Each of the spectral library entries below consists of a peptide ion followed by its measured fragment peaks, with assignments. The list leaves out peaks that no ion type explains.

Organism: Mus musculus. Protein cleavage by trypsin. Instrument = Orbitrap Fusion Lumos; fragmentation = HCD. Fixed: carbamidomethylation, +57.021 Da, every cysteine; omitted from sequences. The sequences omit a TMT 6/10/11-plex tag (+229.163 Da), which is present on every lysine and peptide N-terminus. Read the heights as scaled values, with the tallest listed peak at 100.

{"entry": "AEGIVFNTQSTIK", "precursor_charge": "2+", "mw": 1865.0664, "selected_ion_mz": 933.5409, "mass": [600.356,699.424,230.170,487.272,376.276,572.361,1167.657,430.250,960.535,846.492,677.440,1266.726,1020.589,301.207,906.546,489.360,590.408,273.213,805.498,1189.641,402.255,1061.582,1436.830,925.028,1359.710,1276.675,671.429,1377.721,924.535,788.470,818.497,1565.873,1490.805], "rel_int": [100,85,84,69,68,58,43,42,40,40,39,30,30,28,26,25,23,16,16,16,15,15,15,15,13,11,11,10,9,9,8,8,8], "ann": ["b4","b5","cleaved tag","b3","y1","a4","y8","b2","b7","b6","y4","y9","y7","b1","y6","y2","y3","a1","y5","b9","a2","b8","y11","parent-NH3++","b11-H2O","b10","a5","b11","parent-H2O++","y5-NH3","a6","y12","b12"]}
Confidence: 99%

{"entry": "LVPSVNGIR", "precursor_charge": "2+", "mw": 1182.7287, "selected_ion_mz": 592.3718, "mass": [742.421,343.255,442.323,230.170,841.489,315.260,175.119,626.408,896.540,725.394,725.476,414.328,442.241,839.519,608.397,697.481,583.367,158.092,398.204,824.462,645.369,568.310,328.198,583.859,724.409,285.156,345.225], "rel_int": [100,69,59,58,50,29,27,24,23,16,15,15,10,10,9,8,7,7,7,5,5,5,4,4,4,4,4], "ann": ["y7","b1","b2","cleaved tag","y8","a1","y1","b4","b7","y7-NH3","b5","a2","y4-NH3","b6","b4-H2O","a5","parent-H2O++","y1-NH3","int PSVN","y8-NH3","y6","int PSVNGI","y3-NH3","parent-NH3++","y7-H2O","int NGI","y3"]}
Confidence: 99%

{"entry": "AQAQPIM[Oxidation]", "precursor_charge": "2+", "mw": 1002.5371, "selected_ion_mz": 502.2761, "mass": [628.361,500.303,429.266,183.149,166.053,600.366,472.308,376.190,301.207,279.137,211.144,230.170,725.413,810.502,215.137,611.334,273.212,401.271,483.276,838.496,312.192,200.103,412.239], "rel_int": [100,52,48,33,29,28,14,12,10,9,8,6,5,5,4,4,4,4,3,3,3,3,1], "ann": ["b4","b3","b2","int PI-CO","y1","a4","a3","y3","b1","y2","int PI","cleaved tag","b5","a6","y2-CH4SO","b4-NH3","a1","a2","b3-NH3","b6","y3-CH4SO","int QA","b2-NH3"]}
Confidence: 99%

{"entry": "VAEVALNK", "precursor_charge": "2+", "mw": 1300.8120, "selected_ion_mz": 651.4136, "mass": [230.170,529.318,699.424,973.586,674.440,628.387,329.239,301.244,490.319,376.276,773.508,812.507,603.403,400.276,902.549,926.549,501.323,600.391,642.900,642.408], "rel_int": [100,62,48,48,42,40,35,29,29,27,26,26,25,20,14,13,10,10,7,6], "ann": ["cleaved tag","b3","b5","y7","y4","b4","b1","a1","y2","y1","y5","b6","y3","b2","y6","b7","a3","a4","parent-NH3++","parent-H2O++"]}
Confidence: 99%

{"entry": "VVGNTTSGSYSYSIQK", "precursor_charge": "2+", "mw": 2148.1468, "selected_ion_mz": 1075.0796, "mass": [230.170,329.239,301.244,376.276,504.334,428.307,704.450,599.371,617.418,954.545,700.419,1032.551,867.512,485.329,1262.663,801.466,1117.607,1066.575,136.076,1261.659,1532.744,672.424,571.377,400.312,945.518,487.308], "rel_int": [100,62,40,35,35,27,26,19,14,14,14,12,12,11,10,10,9,9,8,7,7,7,7,6,6,6], "ann": ["cleaved tag","b1","a1","y1","y2","b2","y4","b4","y3","y6","b5","b9","y5","b3","y9 13C","b6","y7","parent-NH3++","imm. Y","y9","b13","a5","a4","a2","b8","y2-NH3"]}
Confidence: 99%

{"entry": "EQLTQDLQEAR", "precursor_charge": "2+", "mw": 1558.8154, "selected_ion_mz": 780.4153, "mass": [944.488,616.341,230.170,487.271,246.156,359.213,600.355,960.474,1201.615,175.119,701.403,331.218,1073.557,1057.572,1314.672,1185.629,829.461,771.902,1184.591,771.410,572.361,459.277,731.368,859.426,158.092,1183.604,345.140,927.461,1029.575], "rel_int": [100,78,47,40,38,32,31,30,29,25,22,22,21,20,16,16,14,13,12,10,10,10,8,8,8,8,7,5,5], "ann": ["b6","y5","cleaved tag","b2","y2","b1","b3","y8","y10","y1","b4","a1","y9","b7","b9","b8","b5","parent-NH3++","y10-NH3","parent-H2O++","a3","a2","y6","y7","y1-NH3","y10-H2O","int TQD","b6-NH3","a7"]}
Confidence: 99%